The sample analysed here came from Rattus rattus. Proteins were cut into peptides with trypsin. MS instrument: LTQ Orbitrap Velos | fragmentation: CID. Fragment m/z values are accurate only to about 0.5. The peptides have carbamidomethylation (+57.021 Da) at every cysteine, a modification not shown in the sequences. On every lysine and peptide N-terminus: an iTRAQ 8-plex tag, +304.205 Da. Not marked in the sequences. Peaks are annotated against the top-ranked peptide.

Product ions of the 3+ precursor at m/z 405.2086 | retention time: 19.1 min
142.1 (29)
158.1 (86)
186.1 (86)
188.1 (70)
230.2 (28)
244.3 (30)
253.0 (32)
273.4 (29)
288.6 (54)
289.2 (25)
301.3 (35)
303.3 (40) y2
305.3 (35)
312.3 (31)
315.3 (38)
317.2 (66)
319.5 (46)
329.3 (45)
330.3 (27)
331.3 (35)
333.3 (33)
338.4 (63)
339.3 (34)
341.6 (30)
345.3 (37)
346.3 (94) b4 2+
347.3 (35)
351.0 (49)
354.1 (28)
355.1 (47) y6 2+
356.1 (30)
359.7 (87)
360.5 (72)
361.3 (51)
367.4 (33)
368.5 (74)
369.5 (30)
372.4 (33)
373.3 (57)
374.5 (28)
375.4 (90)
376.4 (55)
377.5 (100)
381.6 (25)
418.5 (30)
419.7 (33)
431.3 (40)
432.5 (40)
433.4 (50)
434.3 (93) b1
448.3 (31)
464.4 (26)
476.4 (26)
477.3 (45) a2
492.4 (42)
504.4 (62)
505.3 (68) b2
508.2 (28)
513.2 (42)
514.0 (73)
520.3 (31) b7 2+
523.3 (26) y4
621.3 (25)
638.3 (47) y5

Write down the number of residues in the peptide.
The peptide is 8 residues long.

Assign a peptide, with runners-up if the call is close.
EAADGYQR - very likely, 95%